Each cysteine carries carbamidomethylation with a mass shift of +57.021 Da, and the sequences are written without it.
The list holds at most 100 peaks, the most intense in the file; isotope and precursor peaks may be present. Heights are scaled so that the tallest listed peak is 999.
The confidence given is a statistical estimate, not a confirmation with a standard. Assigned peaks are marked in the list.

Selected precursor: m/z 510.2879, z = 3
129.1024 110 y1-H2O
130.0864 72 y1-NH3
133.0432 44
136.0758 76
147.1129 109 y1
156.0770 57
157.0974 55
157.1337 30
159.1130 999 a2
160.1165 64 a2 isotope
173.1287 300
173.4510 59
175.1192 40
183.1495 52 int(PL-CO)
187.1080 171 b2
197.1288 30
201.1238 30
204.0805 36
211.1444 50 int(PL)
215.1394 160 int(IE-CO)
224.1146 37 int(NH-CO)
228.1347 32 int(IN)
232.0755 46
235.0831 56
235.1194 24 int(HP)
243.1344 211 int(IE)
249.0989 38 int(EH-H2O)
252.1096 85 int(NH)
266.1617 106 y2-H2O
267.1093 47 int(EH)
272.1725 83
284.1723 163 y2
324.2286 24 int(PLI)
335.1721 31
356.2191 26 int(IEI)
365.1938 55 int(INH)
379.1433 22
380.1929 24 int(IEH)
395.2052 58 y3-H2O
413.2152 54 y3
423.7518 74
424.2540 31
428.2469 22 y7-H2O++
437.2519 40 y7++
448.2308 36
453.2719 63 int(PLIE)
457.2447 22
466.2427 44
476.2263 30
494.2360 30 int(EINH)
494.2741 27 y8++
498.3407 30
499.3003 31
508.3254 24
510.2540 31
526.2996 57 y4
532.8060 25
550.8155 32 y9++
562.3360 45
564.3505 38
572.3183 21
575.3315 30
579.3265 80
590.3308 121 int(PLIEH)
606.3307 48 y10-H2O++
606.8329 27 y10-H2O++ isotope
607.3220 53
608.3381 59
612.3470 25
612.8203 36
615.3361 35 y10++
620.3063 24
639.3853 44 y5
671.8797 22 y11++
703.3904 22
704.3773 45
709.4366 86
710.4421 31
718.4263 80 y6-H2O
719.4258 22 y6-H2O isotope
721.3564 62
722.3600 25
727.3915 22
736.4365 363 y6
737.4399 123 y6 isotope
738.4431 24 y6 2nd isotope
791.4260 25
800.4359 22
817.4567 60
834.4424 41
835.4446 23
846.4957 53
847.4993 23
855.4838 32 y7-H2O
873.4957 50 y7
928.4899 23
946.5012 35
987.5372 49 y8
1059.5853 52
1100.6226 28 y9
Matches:
#1 SVIEINHPLIEHK (99%)
Modifications: none
Theoretical neutral mass: 1527.8409 Da
Mass error: +0.6 ppm
Share of listed intensity explained: 63%
Observed mass: 1527.842 Da
Residues whose order the peaks leave open: S1-V2

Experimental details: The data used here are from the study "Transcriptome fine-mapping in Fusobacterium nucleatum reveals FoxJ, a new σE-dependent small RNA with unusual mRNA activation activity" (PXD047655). Taxon: Fusobacterium nucleatum subsp. nucleatum ATCC 23726. Sample conditions: strain: ATCC 23726; material: cells; genome: NZ_CP028109.1. The digesting enzyme was trypsin. The mass spectrometer used was Orbitrap Fusion, with HCD as the fragmentation method.